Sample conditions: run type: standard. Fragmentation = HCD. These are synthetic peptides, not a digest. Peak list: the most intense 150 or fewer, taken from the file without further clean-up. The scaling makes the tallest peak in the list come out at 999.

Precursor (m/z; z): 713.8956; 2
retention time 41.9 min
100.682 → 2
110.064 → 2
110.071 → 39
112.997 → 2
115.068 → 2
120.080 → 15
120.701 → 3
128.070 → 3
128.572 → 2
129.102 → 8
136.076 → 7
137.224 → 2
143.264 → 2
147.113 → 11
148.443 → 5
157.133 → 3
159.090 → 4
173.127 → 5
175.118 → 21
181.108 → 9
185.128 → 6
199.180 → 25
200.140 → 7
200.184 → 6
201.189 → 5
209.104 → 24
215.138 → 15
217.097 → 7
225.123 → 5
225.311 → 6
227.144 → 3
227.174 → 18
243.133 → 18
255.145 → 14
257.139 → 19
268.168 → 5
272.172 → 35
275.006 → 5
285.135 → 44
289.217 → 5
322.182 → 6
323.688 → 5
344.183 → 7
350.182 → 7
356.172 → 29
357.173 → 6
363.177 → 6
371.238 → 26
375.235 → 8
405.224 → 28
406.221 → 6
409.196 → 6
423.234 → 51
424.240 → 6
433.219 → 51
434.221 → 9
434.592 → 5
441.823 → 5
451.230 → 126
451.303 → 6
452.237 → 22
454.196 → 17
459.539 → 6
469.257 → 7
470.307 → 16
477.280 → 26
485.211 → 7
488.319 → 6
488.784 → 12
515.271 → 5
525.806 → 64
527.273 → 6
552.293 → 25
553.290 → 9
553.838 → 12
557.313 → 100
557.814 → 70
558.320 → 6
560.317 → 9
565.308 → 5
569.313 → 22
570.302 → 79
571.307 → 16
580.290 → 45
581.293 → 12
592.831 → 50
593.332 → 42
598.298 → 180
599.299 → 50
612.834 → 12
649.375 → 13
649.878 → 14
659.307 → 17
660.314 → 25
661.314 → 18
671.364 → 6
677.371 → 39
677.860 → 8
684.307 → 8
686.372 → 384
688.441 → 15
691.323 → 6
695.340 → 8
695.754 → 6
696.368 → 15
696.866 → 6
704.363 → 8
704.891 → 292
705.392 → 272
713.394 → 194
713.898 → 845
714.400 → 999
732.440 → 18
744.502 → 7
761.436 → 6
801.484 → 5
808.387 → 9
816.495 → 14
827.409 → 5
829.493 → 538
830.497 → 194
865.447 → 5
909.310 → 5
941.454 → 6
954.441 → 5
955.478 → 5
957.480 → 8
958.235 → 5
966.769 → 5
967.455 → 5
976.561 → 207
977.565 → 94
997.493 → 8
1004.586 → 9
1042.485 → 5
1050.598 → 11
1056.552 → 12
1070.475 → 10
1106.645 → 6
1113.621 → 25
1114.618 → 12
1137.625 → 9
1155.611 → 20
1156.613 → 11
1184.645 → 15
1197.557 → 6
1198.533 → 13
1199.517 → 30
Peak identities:
110.071: imm H
120.080: imm F
136.076: imm Y
157.133: internal LA-CO
175.118: y1
181.108: internal AH-CO
185.128: internal LA
209.104: internal AH
215.138: a2
225.123: b2-H2O
243.133: b2
255.145: y2-NH3
257.139: internal HF-CO
272.172: y2
285.135: internal HF
356.172: internal AHF
357.173: internal AHF iso1
371.238: y3
423.234: a4
424.240: a4 iso1
433.219: b4-H2O
434.221: b4-H2O iso1
451.230: b4
452.237: b4 iso1
469.257: internal LAHF
470.307: y4
488.784: y8++
557.313: y9++
557.814: y9++ iso1
558.320: y9++ iso2
569.313: b10-H2O++
570.302: a5
571.307: a5 iso1
580.290: b5-H2O
581.293: b5-H2O iso1
592.831: y10++
593.332: y10++ iso1
598.298: b5
599.299: b5 iso1
649.375: y11++
649.878: y11++ iso1
704.891: parent-H2O++
705.392: parent-H2O++ iso1
713.898: parent++
714.400: parent++ iso1
732.440: y6
829.493: y7
830.497: y7 iso1
957.480: b8
976.561: y8
977.565: y8 iso1
1056.552: b9
1113.621: y9
1114.618: y9 iso1
1155.611: b10
1156.613: b10 iso1
1184.645: y10
Ranking:
1. ELAHFPYVVVPR | confident
Chemical formula: C69H103N17O16; Calculated monoisotopic mass: 1425.7769 Da; Error: -0.2 ppm; Stretches of unproven order: Y7-V8